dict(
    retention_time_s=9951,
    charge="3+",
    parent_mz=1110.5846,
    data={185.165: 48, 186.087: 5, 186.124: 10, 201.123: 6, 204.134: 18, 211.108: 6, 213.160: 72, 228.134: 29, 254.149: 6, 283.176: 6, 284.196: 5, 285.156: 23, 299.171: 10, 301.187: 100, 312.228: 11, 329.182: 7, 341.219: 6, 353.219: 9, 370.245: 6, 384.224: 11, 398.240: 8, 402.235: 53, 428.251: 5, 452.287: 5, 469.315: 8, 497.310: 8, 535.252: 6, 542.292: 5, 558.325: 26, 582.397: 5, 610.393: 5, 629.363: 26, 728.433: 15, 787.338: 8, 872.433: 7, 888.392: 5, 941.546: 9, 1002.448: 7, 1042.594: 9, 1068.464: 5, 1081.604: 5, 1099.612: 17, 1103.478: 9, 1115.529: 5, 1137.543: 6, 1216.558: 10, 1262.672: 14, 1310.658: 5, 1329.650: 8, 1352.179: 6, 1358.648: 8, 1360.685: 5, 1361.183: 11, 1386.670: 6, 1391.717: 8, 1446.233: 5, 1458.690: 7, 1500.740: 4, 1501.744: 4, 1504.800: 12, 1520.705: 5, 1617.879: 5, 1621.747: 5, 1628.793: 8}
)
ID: LVVQGITGGEGTFHTSQILEYGTNVVAGVTPGK
Confidence: 99%
Competing matches: n/a
Molecular formula: C148H237N39O48; Intensity explained: 76%; Bond coverage: 17 of 32; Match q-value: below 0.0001; Taxon: Chlorobaculum tepidum; Measured neutral mass: 3328.732 Da
Ions assigned: 185.165 -> a2; 186.087 -> int QG; 186.124 -> y2-H2O; 201.123 -> int VT; 204.134 -> y2; 213.160 -> b2; 228.134 -> int VQ; 283.176 -> y3-H2O; 285.156 -> int VQG; 299.171 -> int QGI; 301.187 -> y3; 312.228 -> b3; 329.182 -> int SQI; 384.224 -> y4-H2O; 398.240 -> int VQGI; 402.235 -> y4; 469.315 -> a5; 497.310 -> b5; 558.325 -> y6; 582.397 -> a6; 610.393 -> b6; 629.363 -> y7; 728.433 -> y8; 941.546 -> y10; 1042.594 -> y11; 1081.604 -> y12-H2O; 1099.612 -> y12; 1262.672 -> y13; 1352.179 -> y27-NH3^2; 1360.685 -> y27^2; 1361.183 -> y27^2 iso1; 1391.717 -> y14; 1504.800 -> y15; 1617.879 -> y16

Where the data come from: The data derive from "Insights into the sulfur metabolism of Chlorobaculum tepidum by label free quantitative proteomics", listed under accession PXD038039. The biological source of the sample is Chlorobaculum tepidum TLS. Conditions of this sample: material: whole cell lysate; time: 40 hours post incubation. The digest was prepared with trypsin. Precursors were fragmented using HCD.